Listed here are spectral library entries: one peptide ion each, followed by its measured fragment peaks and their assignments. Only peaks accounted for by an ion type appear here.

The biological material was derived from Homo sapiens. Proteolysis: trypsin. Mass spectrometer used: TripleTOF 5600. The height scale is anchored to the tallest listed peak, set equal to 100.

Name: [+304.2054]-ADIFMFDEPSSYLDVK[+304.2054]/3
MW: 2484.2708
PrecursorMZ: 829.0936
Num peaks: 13
136.078 32 immonium Y
305.214 19 tag ion
376.188 12 internal DIF
376.243 16 b1
451.318 100 y1
491.279 48 b2
550.384 36 y2
604.365 32 b3
665.410 45 y3
751.438 26 b4
778.508 23 y4
1144.548 12 b7
1273.609 15 b8
Probability: 99%